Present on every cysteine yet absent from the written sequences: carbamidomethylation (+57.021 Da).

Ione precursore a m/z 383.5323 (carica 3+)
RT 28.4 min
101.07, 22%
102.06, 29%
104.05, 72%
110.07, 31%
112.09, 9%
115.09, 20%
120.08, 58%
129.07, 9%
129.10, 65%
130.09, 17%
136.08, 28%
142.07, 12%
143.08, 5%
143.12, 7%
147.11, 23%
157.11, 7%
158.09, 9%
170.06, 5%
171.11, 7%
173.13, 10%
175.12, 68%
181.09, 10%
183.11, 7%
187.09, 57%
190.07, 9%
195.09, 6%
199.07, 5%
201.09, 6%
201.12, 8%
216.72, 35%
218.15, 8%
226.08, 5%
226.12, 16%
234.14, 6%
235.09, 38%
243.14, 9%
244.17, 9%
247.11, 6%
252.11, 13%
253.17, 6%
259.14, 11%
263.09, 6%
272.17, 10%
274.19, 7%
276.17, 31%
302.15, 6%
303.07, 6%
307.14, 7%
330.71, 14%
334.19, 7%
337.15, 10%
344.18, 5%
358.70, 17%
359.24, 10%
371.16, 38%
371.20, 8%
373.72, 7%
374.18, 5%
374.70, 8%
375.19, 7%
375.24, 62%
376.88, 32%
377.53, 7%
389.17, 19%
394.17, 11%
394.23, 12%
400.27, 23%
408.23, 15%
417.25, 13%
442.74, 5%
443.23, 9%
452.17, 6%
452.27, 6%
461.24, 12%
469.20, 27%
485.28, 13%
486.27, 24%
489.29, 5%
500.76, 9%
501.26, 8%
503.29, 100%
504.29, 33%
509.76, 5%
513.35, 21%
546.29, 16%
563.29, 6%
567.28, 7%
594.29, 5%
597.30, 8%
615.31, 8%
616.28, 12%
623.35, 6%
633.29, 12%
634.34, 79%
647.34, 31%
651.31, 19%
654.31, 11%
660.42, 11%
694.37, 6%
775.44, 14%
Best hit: HNHITELER - 0.99
Mods: none
Theoretical neutral mass: 1147.5734 Da
Precursor mass error: +1.4 ppm
Cleavages seen: 6 of 8
Protein: Leucine-rich repeat transmembrane neuronal protein 2 (LRRTM2, O43300)
Organism: Homo sapiens
Precursor neutral mass: 1147.575 Da
Fragment annotation: 175.12 = y1 | 371.16 = b3-H2O | 647.34 = y5 | 110.07 = Imm-H | 102.06 = Imm-E | 389.17 = b3 | 546.29 = y4 | 417.25 = y3 | 252.11 = b2 | 158.09 = y1-NH3 | 112.09 = Imm-R-NH3 | 157.11 = y1-H2O | 195.09 = b3^2 | 302.15 = b5^2

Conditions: Taxonomy: Homo sapiens. Sample details: material: brain tissue; clinical group: idiopathic Parkinson's disease. Cleaved with trypsin. Acquisition: HCD on Q Exactive HF.